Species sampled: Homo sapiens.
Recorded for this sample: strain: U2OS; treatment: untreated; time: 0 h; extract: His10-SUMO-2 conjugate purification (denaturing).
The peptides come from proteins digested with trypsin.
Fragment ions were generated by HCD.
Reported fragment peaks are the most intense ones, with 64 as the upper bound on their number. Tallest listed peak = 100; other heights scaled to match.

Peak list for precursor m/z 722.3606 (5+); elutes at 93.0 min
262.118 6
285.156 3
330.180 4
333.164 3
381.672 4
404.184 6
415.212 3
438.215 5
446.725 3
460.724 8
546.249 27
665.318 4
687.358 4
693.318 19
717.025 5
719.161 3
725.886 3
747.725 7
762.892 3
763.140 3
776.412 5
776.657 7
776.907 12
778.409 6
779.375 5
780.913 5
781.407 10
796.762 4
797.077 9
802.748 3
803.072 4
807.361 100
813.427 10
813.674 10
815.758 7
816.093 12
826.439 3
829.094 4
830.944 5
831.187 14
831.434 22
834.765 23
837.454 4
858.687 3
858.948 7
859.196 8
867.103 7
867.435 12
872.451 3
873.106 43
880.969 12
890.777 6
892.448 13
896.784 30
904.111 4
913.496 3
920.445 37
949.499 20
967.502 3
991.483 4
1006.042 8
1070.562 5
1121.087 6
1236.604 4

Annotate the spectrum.
* 262.12 = internal FN
* 404.18 = b6^2+
* 415.21 = b3
* 460.72 = b7^2+
* 546.25 = b4
* 693.32 = b5
* 747.73 = y19^3+
* 780.91 = y13^2+
* 807.36 = b6
* 815.76 = y21^3+
* 816.09 = y21^3+ isotope
* 834.77 = y22^3+
* 837.45 = y14^2+
* 872.45 = y15-NH3^2+
* 873.11 = y23^3+
* 880.97 = y15^2+
* 892.45 = a7
* 896.78 = y24^3+
* 920.45 = b7
* 949.50 = y16^2+
* 991.48 = b8
* 1006.04 = y17^2+
* 1070.56 = y18^2+
* 1121.09 = y19^2+

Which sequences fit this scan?
(-17.03)-QRFMFNIADGGFTELHSLWQNEERAATVTKK
Chance of being right: 99%

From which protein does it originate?
Chromodomain-helicase-DNA-binding protein 4 (CHD4, Q14839), residues 1694 to 1724.